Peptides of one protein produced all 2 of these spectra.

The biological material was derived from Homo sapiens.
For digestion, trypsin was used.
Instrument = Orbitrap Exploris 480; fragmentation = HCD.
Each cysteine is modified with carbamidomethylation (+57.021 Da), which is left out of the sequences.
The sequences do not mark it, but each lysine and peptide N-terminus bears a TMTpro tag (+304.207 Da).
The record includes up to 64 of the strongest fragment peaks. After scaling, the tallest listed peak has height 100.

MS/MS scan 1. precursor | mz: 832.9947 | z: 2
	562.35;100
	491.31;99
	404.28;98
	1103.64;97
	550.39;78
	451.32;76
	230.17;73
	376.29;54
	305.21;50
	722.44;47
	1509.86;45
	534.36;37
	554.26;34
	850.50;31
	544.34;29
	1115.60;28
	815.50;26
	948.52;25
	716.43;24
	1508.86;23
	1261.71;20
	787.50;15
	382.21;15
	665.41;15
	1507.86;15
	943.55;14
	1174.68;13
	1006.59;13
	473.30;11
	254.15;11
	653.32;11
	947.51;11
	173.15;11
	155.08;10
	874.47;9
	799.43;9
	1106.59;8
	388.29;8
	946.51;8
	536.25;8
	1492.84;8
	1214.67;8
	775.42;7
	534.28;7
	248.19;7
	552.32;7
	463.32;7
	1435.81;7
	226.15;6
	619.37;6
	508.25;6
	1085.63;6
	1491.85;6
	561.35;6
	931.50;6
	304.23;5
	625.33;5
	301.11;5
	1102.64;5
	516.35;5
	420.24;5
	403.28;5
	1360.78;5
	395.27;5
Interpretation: VSAPGVQGDVK
Confidence: almost certain
Fragment ions:
ion	m/z
y1	451.32
y2	550.39
y3	665.41
y4	722.44
y5	850.50
y7	1006.59
y8	1103.64
y8++	552.32
y9	1174.68
y10	1261.71
b1	404.28
b2	491.31
b3	562.35
b5	716.43
b6	815.50
b7	943.55
b9	1115.60
b10	1214.67
y8-H2O	1085.63
b2-H2O	473.30
b3-H2O	544.34
a1	376.29
a2	463.32
a3	534.36
a6	787.50
internal PG	155.08
internal PGV	254.15
internal QGD	301.11
internal PGVQ	382.21
internal PGVQGD	554.26
cleaved tag	305.21

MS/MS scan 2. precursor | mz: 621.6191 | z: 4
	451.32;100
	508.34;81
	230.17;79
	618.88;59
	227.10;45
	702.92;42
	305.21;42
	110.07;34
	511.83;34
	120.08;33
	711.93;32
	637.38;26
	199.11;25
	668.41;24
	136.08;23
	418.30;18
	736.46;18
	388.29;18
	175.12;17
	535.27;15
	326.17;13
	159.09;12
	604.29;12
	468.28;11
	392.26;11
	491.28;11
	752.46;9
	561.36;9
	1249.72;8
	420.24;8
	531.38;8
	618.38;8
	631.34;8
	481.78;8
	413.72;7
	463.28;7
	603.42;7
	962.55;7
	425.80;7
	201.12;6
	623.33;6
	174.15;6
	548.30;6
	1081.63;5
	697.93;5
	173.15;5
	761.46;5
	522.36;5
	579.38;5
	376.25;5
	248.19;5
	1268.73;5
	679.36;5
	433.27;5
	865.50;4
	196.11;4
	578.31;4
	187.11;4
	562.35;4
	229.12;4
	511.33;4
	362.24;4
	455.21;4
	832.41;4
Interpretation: IKGDVDVSVPEVEGK
Confidence: almost certain
Fragment ions:
ion	m/z
y1	451.32
y2	508.34
y3	637.38
y4	736.46
y5	865.50
y6	962.55
y6++	481.78
b1	418.30
b2++	425.80
b4++	511.83
b5++	561.36
b6++	618.88
b7++	668.41
b8++	711.93
b9++	761.46
b8-H2O++	702.92
b9-H2O++	752.46
internal VS	187.11
internal PE-CO	199.11
internal EV-CO	201.12
internal PE	227.10
internal EV	229.12
internal VPE	326.17
internal PEVE	455.21
cleaved tag	305.21

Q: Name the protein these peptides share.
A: Neuroblast differentiation-associated protein AHNAK (AHNAK, Q09666).